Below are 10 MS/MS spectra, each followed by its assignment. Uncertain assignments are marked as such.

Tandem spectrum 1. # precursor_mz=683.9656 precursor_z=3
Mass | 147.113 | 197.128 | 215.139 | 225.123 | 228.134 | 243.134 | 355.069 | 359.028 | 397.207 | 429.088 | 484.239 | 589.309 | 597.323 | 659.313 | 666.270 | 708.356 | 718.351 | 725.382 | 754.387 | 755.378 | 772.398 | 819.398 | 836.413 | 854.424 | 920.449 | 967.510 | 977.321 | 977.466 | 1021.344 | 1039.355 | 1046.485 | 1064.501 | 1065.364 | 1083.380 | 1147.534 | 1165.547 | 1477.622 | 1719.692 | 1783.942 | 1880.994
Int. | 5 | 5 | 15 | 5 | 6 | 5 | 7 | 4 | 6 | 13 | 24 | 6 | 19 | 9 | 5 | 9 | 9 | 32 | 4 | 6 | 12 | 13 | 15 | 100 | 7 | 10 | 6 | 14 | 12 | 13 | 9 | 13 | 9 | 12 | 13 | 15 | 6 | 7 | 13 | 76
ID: ELTTEIDNNIEQISSYK and an iron(III) ion in place of three protons (+52.911 Da), position not fixed by the fragments, very likely
Protein: Keratin, type I cytoskeletal 10 (KRT10, P13645)
Matched peaks: y(1)+ = 147.113; y(3)+ = 397.207; y(4)+ = 484.239; y(5)+ = 597.323; y(6)+ = 725.382; y(7)+ = 854.424; y(8)+ = 967.510; b(2)+ = 243.134; b(9)+ = 1083.380; y(6)-NH3+ = 708.356; y(7)-H2O+ = 836.413; b(2)-H2O+ = 225.123; b(9)-H2O+ = 1065.364; a(2)+ = 215.139; internal-NI = 228.134

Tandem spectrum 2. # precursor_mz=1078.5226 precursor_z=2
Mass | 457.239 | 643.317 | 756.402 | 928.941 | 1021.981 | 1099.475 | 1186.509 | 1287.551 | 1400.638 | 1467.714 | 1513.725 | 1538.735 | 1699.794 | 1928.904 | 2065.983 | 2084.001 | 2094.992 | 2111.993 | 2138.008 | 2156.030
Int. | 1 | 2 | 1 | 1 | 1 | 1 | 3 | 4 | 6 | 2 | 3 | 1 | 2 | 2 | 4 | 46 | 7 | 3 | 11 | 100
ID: GARDPEHC[Carbamidomethyl]SVRLALDGAGPR + a sodium ion in place of a proton (+21.982 Da) (site open), toss-up
Matched peaks: y(8)+ = 756.402; b(11)+ = 1287.551; b(12)+ = 1400.638; b(15)+ = 1699.794; prec+ = 2156.030

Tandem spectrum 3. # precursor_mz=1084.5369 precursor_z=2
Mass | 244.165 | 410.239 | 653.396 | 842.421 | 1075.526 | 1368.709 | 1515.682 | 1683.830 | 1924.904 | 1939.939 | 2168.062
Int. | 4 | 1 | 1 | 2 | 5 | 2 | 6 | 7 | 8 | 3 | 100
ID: EVQQPSMPVEEPAAPAQLPK and a sodium ion in place of a proton (+21.982 Da), position not fixed by the fragments, toss-up
Matched peaks: y(2)+ = 244.165; y(6)+ = 653.396; y(13)+ = 1368.709; y(16)+ = 1683.830; y(16)++ = 842.421; y(18)+ = 1939.939; b(14)+ = 1515.682; b(18)+ = 1924.904; prec-H2O++ = 1075.526; prec+ = 2168.062; internal-PAQL = 410.239

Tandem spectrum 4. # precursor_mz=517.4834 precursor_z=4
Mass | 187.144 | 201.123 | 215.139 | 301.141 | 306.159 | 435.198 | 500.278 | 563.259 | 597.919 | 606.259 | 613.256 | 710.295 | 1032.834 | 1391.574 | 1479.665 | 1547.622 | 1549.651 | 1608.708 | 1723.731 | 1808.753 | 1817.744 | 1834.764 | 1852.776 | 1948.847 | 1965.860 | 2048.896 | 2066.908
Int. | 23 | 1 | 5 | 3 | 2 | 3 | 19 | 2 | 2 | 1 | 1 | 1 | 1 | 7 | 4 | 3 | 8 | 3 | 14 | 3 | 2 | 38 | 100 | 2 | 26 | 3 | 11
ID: TLEDEAKTHEAQIQEMR + a calcium ion in place of two protons (+37.947 Da) (site open), very likely
Protein: Myosin-9 (Myh9, Q8VDD5)
Matched peaks: y(2)+ = 306.159; y(3)+ = 435.198; y(4)+ = 563.259; y(12)+ = 1479.665; y(13)+ = 1608.708; y(14)+ = 1723.731; y(15)+ = 1852.776; y(16)+ = 1965.860; b(2)+ = 215.139; b(12)+ = 1391.574; y(15)-H2O+ = 1834.764; y(16)-NH3+ = 1948.847; a(2)+ = 187.144; prec+ = 2066.908

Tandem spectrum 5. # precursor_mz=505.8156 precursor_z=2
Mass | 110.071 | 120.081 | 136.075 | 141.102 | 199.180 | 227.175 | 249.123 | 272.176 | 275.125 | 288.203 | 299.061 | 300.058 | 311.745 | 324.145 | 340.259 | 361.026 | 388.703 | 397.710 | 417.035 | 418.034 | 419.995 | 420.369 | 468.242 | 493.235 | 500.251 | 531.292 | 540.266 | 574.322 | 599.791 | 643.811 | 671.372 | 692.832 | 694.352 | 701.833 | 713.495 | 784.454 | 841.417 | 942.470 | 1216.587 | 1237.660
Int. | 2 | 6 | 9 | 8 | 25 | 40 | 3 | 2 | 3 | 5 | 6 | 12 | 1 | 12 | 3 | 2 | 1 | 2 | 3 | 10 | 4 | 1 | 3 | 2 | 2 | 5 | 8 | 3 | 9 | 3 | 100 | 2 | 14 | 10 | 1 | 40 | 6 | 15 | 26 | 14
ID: unassigned

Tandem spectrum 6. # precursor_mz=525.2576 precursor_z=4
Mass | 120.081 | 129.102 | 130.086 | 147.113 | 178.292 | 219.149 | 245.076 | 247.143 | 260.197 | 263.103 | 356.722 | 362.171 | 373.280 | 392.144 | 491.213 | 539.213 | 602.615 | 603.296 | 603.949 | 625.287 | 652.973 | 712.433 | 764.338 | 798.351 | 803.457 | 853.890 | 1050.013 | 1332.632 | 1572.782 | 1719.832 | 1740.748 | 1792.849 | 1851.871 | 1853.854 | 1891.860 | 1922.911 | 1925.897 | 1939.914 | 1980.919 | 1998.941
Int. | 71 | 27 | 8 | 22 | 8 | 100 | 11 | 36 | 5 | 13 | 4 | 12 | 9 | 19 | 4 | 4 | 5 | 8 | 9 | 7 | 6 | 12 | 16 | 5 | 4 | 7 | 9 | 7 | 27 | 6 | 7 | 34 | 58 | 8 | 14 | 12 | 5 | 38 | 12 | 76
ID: VFDEFKPLVEEPQNLIK and an iron(III) ion in place of three protons (+52.911 Da), position not fixed by the fragments, very likely
Protein: Albumin (ALB, P02768)
Matched peaks: y(1)+ = 147.113; y(2)+ = 260.197; y(3)+ = 373.280; y(6)+ = 712.433; y(6)++ = 356.722; y(11)+ = 1332.632; y(15)+ = 1851.871; y(16)+ = 1998.941; b(2)+ = 247.143; b(3)+ = 362.171; b(4)+ = 491.213; y(1)-H2O+ = 129.102; y(1)-NH3+ = 130.086; y(16)-H2O+ = 1980.919; a(2)+ = 219.149; internal-DE = 245.076; internal-FD = 263.103; internal-FDE = 392.144; internal-FDEF = 539.213; immonium F = 120.081

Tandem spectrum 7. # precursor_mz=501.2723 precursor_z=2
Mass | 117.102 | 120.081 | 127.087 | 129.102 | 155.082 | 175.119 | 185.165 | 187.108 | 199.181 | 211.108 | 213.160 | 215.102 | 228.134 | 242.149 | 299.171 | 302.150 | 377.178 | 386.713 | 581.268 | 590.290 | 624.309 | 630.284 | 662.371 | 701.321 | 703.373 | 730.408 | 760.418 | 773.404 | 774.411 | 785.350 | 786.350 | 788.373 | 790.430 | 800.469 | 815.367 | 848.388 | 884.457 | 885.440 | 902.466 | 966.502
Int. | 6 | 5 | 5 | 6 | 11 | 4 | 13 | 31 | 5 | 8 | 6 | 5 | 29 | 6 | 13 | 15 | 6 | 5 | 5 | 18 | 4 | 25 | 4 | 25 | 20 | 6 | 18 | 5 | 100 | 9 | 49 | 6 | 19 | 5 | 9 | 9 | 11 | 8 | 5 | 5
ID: VQAINVSS[Formyl]R, toss-up / VQAINVS[Formyl]SR, toss-up
Protein: EF-hand domain-containing protein D2 (Efhd2, Q9D8Y0)
Matched peaks (first sequence): y(1)+ = 175.119; y(3)+ = 377.178; y(5)+ = 590.290; y(6)+ = 703.373; y(7)+ = 774.411; y(8)+ = 902.466; b(2)+ = 228.134; b(3)+ = 299.171; y(8)-H2O+ = 884.457; y(8)-NH3+ = 885.440; b(2)-NH3+ = 211.108; internal-VS = 187.108

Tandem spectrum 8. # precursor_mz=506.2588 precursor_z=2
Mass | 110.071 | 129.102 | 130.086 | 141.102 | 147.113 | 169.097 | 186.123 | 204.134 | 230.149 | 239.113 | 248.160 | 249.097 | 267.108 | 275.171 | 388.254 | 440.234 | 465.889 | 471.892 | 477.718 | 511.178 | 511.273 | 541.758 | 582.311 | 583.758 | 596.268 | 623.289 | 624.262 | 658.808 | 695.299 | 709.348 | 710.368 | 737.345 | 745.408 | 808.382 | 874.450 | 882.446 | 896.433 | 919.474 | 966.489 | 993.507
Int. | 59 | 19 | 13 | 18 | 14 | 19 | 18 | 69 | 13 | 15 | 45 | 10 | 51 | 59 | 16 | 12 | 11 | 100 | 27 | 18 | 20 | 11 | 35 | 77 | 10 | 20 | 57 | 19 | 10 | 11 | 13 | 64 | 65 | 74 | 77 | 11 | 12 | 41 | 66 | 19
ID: not identified

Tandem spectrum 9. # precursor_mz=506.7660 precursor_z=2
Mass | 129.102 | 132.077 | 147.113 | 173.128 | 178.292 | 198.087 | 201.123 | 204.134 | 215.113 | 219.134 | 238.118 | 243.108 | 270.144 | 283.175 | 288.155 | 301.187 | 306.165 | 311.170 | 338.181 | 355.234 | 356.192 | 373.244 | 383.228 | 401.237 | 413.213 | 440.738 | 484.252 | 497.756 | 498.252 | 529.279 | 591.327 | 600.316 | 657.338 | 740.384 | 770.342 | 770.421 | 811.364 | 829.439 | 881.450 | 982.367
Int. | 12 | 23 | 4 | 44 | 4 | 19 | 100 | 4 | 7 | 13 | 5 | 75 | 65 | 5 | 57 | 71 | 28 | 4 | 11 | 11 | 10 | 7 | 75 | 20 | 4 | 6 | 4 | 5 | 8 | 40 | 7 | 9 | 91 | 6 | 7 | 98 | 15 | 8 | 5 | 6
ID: [Carbamidomethyl]-GQIGAPMPGK, likely
Matched peaks: y(1)+ = 147.113; y(2)+ = 204.134; y(3)+ = 301.187; y(5)+ = 529.279; y(6)+ = 600.316; y(7)+ = 657.338; y(8)+ = 770.421; b(2)+ = 243.108; b(3)+ = 356.192; b(4)+ = 413.213; b(5)+ = 484.252; y(1)-H2O+ = 129.102; y(3)-H2O+ = 283.175; y(9)-NH3+ = 881.450; b(3)-H2O+ = 338.181; a(2)+ = 215.113; prec-H2O++ = 497.756; prec-NH3++ = 498.252

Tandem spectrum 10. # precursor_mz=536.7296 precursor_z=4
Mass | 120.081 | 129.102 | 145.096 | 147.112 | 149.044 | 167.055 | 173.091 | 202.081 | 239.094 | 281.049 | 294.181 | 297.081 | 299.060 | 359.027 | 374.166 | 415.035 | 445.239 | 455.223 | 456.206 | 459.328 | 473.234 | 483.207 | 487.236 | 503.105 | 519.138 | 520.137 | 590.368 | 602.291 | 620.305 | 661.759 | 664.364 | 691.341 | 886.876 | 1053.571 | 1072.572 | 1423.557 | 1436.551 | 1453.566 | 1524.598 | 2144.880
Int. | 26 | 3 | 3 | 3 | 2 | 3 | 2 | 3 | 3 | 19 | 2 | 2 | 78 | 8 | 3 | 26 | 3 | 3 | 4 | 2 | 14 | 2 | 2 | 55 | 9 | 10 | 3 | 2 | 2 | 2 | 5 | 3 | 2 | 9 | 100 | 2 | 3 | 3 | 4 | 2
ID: ATSNVFAMFDQSQIQEFK and an iron(III) ion in place of three protons (+52.911 Da), position not fixed by the fragments, very likely
Matched peaks: y(1)+ = 147.112; y(2)+ = 294.181; y(5)+ = 664.364; y(10)++ = 661.759; y(11)+ = 1453.566; y(12)+ = 1524.598; b(2)+ = 173.091; b(4)+ = 374.166; b(5)+ = 473.234; b(6)+ = 620.305; b(7)+ = 691.341; y(1)-H2O+ = 129.102; b(5)-H2O+ = 455.223; b(5)-NH3+ = 456.206; b(6)-H2O+ = 602.291; a(2)+ = 145.096; a(5)+ = 445.239; immonium F = 120.081

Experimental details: The sample originates from Mus musculus. The study identifies proteins interacting with the coinhibitory receptor PD-1 in primary mouse CD4+ effector T cells by affinity purification of endogenously Twin-Strep-tagged PD-1 followed by mass spectrometry. Cells from PD-1-OST knock-in mice and from wild-type control mice were left unstimulated or treated with pervanadate for 2, 5 or 15 min, in three independent biological replicates. The enzyme used for digestion was trypsin. Spectrometer: Orbitrap Fusion Lumos. Fragment m/z values are singly charged equivalents where a charge could be assigned, and as recorded otherwise.